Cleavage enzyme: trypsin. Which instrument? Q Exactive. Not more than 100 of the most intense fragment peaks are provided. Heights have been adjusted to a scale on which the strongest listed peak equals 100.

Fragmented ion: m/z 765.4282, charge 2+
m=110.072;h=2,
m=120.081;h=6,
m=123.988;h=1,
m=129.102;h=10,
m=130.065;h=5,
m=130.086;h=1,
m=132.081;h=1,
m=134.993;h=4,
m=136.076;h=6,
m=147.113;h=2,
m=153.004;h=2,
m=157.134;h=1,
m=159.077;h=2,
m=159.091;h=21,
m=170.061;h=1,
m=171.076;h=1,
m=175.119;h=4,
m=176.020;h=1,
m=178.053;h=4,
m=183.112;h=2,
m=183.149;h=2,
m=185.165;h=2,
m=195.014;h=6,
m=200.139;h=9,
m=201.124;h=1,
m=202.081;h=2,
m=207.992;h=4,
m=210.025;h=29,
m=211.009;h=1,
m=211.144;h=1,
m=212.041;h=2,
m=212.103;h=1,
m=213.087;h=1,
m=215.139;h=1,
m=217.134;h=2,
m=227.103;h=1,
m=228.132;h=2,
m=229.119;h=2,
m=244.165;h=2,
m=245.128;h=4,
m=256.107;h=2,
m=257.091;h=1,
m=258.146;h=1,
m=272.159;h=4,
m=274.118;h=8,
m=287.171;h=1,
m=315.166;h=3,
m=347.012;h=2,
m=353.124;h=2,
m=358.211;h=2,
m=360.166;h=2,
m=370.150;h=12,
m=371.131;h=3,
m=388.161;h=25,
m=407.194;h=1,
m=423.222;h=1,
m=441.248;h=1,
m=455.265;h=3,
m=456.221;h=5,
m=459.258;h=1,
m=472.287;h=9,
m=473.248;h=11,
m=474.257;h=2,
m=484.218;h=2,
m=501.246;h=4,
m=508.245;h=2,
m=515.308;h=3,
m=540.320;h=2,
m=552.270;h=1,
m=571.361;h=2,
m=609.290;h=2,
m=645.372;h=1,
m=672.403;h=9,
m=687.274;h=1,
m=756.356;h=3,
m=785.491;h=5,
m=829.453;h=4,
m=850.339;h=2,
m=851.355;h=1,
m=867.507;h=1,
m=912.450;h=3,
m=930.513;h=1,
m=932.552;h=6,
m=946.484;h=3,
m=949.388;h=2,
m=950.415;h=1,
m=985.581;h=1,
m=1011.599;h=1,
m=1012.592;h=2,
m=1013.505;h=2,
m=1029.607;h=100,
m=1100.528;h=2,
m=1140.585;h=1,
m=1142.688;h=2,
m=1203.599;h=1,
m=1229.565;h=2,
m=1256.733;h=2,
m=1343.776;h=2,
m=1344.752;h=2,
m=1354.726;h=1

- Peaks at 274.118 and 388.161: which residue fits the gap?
  The gap amounts to 114.043; the matching residue is asparagine (N) at residue mass 114.043.

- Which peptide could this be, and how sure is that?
  * WSNIPFITVPLSR | secure

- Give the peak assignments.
  120.081 F immonium
159.091 W immonium
175.119 y1
183.112 internal-TV-18
183.149 internal-IP-28
200.139 internal-NI-28
201.124 internal-TV
202.081 internal-SN
211.144 internal-IP
215.139 internal-IT
217.134 internal-PF-28
228.132 internal-NI
245.128 internal-PF
256.107 b2-18
274.118 b2
315.166 internal-SNI
358.211 y3-17
360.166 a3
370.150 b3-18
371.131 b3-17
388.161 b3
455.265 y4-17
459.258 internal-PFIT
472.287 y4
473.248 a4
484.218 b4-17
501.246 b4
515.308 y9^2
672.403 y6
785.491 y7
932.552 y8
1011.599 y9-18
1029.607 y9
1142.688 y10
1256.733 y11
1343.776 y12

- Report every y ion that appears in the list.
  y1, y4, y6, y7, y8, y9, y10, y11 and y12.

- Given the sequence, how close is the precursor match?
  The m/z should be 765.4274 in theory, so the error is +1.1 ppm.

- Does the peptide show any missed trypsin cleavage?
  There are none.

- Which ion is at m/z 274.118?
  At m/z 274.118 the ion is b2, which denotes the first 2 residues (WS), charge 1+.